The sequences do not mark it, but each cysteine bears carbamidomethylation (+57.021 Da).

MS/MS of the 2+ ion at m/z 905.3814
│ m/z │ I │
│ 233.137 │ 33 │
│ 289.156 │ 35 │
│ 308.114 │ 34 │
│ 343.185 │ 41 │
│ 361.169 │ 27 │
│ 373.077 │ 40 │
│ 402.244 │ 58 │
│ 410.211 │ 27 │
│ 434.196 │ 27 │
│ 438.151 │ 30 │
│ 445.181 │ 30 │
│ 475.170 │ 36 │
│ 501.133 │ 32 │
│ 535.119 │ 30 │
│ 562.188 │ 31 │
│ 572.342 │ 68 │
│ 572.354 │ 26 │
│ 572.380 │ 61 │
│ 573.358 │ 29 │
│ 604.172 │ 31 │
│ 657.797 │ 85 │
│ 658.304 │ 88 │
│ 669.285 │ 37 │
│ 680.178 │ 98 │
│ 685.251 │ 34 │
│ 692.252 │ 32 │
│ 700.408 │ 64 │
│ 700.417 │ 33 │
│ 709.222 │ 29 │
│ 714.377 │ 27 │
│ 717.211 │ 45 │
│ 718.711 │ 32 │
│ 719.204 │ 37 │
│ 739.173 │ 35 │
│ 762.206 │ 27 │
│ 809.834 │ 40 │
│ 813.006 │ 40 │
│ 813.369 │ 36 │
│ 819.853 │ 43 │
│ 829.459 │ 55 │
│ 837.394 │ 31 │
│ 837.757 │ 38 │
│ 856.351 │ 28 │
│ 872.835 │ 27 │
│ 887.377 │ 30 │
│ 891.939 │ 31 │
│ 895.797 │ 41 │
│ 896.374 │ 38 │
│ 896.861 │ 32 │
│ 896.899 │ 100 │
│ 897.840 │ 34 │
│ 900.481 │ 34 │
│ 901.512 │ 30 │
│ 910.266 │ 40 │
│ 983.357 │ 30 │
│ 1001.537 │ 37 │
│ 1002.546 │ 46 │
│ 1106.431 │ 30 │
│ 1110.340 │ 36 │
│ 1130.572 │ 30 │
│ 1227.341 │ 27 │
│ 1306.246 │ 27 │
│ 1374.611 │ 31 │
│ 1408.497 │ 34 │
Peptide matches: {"FCEY[Phospho]ETAEQGLLNR": "99%"}
PTMs: phosphorylation on Y4; Formula: C74H113N20O29PS; Calculated monoisotopic mass: 1808.7441 Da; Precursor error: +2.3 ppm; Explained intensity: 26%; Bonds covered: 8 of 13; Precursor neutral mass: 1808.748 Da; Order taken from the database: F1-Y4, G10-L11, N13-R14
Peak assignments:
  680.178 b4
  700.408 y6
  402.244 y3
  829.459 y7
  1002.546 y9 isotope
  910.266 b6
  896.374 parent-H2O++
  1001.537 y9
  1110.340 b8
  289.156 y2
  900.481 y8
  1408.497 b11
  896.861 parent-NH3++
  1130.572 y10
  572.354 y5

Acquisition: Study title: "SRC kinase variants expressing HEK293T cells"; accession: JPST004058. Sample: Homo sapiens. Recorded for this sample: strain: HEK293T; material: cell lysate; extract: TiO2 phosphopeptide enrichment. Enzyme: trypsin.